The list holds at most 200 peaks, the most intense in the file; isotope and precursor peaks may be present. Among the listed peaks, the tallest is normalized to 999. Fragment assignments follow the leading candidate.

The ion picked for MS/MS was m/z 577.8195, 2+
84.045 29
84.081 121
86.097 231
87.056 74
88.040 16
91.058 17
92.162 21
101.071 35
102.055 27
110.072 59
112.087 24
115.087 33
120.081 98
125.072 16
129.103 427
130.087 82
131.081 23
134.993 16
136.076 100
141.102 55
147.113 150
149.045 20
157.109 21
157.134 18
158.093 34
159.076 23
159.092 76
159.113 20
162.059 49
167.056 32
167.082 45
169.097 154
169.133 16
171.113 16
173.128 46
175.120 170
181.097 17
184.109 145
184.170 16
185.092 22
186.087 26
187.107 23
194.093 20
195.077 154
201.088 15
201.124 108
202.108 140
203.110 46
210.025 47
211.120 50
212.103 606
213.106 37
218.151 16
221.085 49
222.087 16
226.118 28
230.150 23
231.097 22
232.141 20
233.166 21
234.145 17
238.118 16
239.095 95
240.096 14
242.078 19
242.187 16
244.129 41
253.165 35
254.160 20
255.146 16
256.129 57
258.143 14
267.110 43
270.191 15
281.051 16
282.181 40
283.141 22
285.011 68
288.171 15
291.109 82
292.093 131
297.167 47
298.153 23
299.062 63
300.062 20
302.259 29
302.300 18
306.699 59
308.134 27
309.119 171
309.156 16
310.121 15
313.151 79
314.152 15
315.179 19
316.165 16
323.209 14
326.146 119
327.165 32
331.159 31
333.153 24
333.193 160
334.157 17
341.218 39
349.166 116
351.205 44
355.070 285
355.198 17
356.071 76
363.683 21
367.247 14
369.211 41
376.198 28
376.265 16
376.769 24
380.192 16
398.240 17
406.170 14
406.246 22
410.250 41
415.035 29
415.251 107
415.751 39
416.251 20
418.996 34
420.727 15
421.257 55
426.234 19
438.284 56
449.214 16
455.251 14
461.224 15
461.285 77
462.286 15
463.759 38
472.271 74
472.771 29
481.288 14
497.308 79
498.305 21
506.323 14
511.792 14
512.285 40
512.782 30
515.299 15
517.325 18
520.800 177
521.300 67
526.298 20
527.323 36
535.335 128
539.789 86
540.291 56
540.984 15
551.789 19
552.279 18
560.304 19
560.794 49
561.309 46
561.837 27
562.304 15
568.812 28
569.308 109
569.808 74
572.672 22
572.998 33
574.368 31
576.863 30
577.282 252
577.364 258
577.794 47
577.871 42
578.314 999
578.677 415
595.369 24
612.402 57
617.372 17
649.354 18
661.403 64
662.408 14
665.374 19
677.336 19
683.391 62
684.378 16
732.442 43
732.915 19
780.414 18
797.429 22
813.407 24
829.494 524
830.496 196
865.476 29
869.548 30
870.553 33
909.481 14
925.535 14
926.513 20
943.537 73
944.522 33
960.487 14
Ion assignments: 147.11 = y1 +K, 333.19 = y2 +W, 461.29 = y3 +K, 574.37 = y4 +I, 661.40 = y5 +S, 732.44 = y6 +A, 829.49 = y7 +P, 415.25 = y7++, 943.54 = y8 +N, 472.27 = y8++, 520.80 = y9++ +P, 212.10 = b2 +NP, 326.15 = b3 +N, 129.10 = y1-H2O, 130.09 = y1-NH3, 315.18 = y2-H2O, 316.17 = y2-NH3, 406.25 = y7-H2O++, 925.54 = y8-H2O, 926.51 = y8-NH3, 463.76 = y8-NH3++, 511.79 = y9-H2O++, 512.29 = y9-NH3++, 194.09 = b2-H2O, 195.08 = b2-NH3, 308.13 = b3-H2O, 309.12 = b3-NH3, 406.17 = b4-NH3, 87.06 = a1, 184.11 = a2, 298.15 = a3, 568.81 = parent-H2O++, 569.31 = parent-NH3++, 131.08 = int(AS-CO), 141.10 = int(PA-CO), 159.08 = int(AS), 169.10 = int(PA), 173.13 = int(SI-CO), 201.12 = int(SI), 238.12 = int(PAS-H2O), 242.19 = int(IK), 256.13 = int(PAS), 283.14 = int(NPA), 309.16 = int(PNP), 369.21 = int(PASI), 380.19 = int(PNPA), 497.31 = int(PASIK), 515.30 = int(SIKW), 683.39 = int(PASIKW), 84.08 = K-NH3 immonium, 86.10 = L/I immonium, 159.09 = W immonium, 213.11 = b2 isotope, 310.12 = b3-NH3 isotope, 415.75 = y7++ isotope, 416.25 = y7++ 2nd isotope, 462.29 = y3 isotope, 472.77 = y8++ isotope, 512.78 = y9-NH3++ isotope, 521.30 = y9++ isotope, 569.81 = parent-NH3++ isotope, 662.41 = y5 isotope, 830.50 = y7 isotope
Candidate sequences:
  NPNPASIKWK (near certain)
Elemental formula: C53H83N15O14
Precursor error: +0.0 ppm
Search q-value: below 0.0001
Protein: Photosystem I reaction center subunit II (psaD, D1J785)
Precursor neutral mass: 1153.624 Da

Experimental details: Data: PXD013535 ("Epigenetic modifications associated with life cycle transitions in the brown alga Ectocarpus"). Species of origin: Ectocarpus siliculosus. Conditions of this sample: strain: Ec32; material: histones from isolated nuclei; extract: acid-extracted histones, SDS-PAGE gel band, protease digest. The protease used was trypsin. The fragmentation method was HCD, and the measurements were made on Q Exactive HF-X.